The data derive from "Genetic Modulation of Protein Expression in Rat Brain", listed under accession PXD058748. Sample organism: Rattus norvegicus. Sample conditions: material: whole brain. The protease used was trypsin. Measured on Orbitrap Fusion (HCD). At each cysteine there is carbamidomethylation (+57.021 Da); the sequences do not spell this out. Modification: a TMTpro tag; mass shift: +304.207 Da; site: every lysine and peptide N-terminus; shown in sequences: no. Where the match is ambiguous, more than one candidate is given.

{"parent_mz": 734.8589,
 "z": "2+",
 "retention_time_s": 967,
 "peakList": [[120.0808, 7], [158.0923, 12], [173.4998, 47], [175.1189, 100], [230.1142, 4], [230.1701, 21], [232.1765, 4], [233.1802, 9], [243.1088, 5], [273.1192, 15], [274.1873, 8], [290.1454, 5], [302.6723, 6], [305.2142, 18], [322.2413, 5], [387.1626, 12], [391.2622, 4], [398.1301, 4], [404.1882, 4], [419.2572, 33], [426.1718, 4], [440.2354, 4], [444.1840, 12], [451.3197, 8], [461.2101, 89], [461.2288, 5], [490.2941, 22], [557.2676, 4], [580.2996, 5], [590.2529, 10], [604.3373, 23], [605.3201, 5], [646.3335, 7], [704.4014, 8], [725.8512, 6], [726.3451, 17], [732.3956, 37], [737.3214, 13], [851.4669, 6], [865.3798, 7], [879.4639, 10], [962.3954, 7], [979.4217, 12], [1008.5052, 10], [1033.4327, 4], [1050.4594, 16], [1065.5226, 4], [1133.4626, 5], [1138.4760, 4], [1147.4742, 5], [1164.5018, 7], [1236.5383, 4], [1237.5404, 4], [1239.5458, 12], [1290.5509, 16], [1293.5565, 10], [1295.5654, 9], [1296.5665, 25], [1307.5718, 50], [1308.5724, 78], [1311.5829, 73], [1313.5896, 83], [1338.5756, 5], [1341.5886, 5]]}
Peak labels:
- y1, 175.1189
- y4, 461.2101
- b4, 732.3956
- b1, 419.2572
- b3, 604.3373
- b2, 490.2941
- tag ion, 305.2142
- precursor-NH3++, 726.3451
- y9, 1050.4594
- y2-NH3, 273.1192
- y6, 737.3214
- y3-NH3, 387.1626
- y8, 979.4217
- y1-NH3, 158.0923
- y4-NH3, 444.1840
- b5, 879.4639
- y5, 590.2529
- b6, 1008.5052
- a4, 704.4014
- imm. F, 120.0808
- y7, 865.3798
- y8-NH3, 962.3954
- a5, 851.4669
- precursor-H2O++, 725.8512
- int NQ, 243.1088
- y2, 290.1454
- y3, 404.1882
- b7, 1065.5226
- y9-NH3, 1033.4327
- a1, 391.2622
Peptide call: NANQFEGNDR
Confidence: 0.99
Other possibilities: none close
Calculated monoisotopic mass: 1467.7027 Da
Precursor error: +0.4 ppm
Matched intensity: 49%
Cleavages seen: 9 of 9
Protein: Glutamate receptor 1 (Gria1, P19490)
Organism: Rattus norvegicus
Residues the ladder does not order: none